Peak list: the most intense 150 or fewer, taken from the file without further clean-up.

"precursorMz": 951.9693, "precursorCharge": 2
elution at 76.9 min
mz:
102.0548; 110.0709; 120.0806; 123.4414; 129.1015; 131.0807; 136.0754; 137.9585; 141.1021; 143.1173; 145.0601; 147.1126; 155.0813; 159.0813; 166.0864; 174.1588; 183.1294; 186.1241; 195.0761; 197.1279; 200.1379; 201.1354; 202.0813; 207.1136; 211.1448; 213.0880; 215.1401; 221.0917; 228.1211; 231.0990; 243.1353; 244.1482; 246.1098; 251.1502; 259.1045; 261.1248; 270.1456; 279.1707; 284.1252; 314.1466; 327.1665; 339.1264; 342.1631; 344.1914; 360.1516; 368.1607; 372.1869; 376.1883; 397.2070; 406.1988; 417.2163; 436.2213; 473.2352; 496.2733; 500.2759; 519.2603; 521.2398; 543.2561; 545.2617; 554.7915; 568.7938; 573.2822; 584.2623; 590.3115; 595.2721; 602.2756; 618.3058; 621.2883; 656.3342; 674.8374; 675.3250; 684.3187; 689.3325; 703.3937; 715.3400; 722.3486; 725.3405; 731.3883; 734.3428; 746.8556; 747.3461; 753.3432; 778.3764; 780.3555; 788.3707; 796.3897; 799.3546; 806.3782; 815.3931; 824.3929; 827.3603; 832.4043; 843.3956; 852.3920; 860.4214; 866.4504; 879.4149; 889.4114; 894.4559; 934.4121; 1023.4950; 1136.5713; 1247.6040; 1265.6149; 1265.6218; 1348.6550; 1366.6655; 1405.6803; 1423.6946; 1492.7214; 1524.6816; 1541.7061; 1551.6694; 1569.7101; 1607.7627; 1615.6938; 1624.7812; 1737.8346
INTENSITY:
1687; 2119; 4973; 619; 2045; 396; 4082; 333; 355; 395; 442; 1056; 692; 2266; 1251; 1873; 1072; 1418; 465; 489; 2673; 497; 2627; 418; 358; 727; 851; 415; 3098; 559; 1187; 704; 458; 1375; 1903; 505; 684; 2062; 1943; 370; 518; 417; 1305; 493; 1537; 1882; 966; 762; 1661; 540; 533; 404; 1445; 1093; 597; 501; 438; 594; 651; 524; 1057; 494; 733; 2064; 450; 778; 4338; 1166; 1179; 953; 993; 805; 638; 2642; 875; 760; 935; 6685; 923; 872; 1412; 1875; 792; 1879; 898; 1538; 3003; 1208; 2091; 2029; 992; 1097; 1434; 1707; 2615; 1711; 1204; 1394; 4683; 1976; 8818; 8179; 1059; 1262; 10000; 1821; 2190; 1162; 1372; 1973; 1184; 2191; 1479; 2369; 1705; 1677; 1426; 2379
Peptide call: YGFIHLYELETGSNLF - 99%
Monoisotopic mass: 1901.9200 Da; Precursor error: +2.1 ppm; Bond coverage: 12 of 15
Peak annotations:
1265.6218 b10
1023.4950 b8
1136.5713 b9
731.3883 b6
120.0806 imm(F)
894.4559 b7
618.3058 b5
136.0754 imm(Y)
703.3937 a6
202.0813 internal SN
860.4214 b15-H2O^2
1737.8346 b15
1366.6655 b11
110.0709 imm(H)
590.3115 a5
279.1707 y2
1492.7214 b13-H2O
259.1045 internal GSN
368.1607 b3
1348.6550 b11-H2O
102.0548 imm(E)
360.1516 internal TGSN
1624.7812 b14
251.1502 internal IH
1423.6946 b12
166.0864 y1
243.1353 internal EL
621.2883 y6-NH3
1405.6803 b12-H2O
1247.6040 b10-H2O
568.7938 b9^2
372.1869 internal GSNL
674.8374 b11-H2O^2
746.8556 b13-H2O^2
215.1401 internal EL-CO
376.1883 y3-NH3
213.0880 internal ET-H2O
543.2561 internal HLYE
231.0990 internal ET
406.1988 internal LYE
519.2603 y5-H2O
246.1098 internal TGS
145.0601 internal GS
221.0917 b2

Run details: The protease used was trypsin.